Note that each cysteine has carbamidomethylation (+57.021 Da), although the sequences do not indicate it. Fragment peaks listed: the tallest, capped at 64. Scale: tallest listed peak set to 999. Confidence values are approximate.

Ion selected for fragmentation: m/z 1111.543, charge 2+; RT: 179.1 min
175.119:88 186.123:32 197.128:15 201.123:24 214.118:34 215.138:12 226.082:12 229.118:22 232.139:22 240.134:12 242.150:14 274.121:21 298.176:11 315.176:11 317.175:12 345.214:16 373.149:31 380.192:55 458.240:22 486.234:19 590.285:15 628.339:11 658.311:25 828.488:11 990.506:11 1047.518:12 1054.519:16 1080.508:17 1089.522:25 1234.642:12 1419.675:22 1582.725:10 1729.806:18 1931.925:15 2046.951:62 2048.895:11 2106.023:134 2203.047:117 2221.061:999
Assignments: 175.119 y1; 215.138 a2; 232.139 y2; 380.192 b3; 658.311 y6; 1047.518 y9; 1419.675 y13; 1582.725 y14; 1729.806 y15
Putative IDs: {"IEHIFYSVADLFEPVDDGR": "fairly confident, 90%"}
Chemical formula: C102H148N24O32; Calculated mass: 2221.0691 Da; Backbone bonds with an ion: 8 of 18; Species: Schistosoma mansoni; Measured neutral mass: 2221.071 Da; Stretches of unproven order: I1-H3, S7-D10, L11-E13, P14-D17

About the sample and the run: The biological source of the sample is Schistosoma mansoni. Sample details: material: male head; time: adult, 45 days after mouse infection; sex: male. Proteolysis was carried out with trypsin.